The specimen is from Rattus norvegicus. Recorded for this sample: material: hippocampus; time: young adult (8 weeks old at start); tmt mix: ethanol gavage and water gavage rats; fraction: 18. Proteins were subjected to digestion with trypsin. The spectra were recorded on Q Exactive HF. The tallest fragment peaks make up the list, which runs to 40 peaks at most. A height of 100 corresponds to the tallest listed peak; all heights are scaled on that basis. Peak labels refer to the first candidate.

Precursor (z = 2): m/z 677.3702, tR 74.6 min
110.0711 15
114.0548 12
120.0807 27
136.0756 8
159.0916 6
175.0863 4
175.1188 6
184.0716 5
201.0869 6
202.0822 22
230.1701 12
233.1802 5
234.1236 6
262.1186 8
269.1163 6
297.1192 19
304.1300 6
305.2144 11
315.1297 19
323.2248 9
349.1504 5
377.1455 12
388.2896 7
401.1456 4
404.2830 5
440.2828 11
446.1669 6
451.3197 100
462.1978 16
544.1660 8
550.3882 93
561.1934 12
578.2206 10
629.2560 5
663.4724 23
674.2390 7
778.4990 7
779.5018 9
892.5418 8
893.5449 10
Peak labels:
y1	451.3197
y2	550.3882
immonium F	120.0807
y3	663.4724
internal SN	202.0822
b3-H2O	297.1192
b3	315.1297
b4	462.1978
internal FND	377.1455
b1	114.0548
cleaved tag	305.2144
y5	892.5418
internal NF	262.1186
y4	778.4990
b6-NH3	674.2390
internal NF-CO	234.1236
b2	201.0869
internal SN-H2O	184.0716
internal SNF	349.1504
Putative peptide: (+42.01)-ASNFNDIVK(+304.21), probability 99%
Modifications: acetylation on the N-terminus and a TMTpro tag on K9
Molecular formula: C54[13C]7H97N13[15N]2O19
Precursor mass error: -0.2 ppm
Backbone bonds with an ion: 8 of 8
Protein: Docking protein 6 (Dok6, F1M038)
Measured neutral mass: 1352.726 Da
Stretches of unproven order: none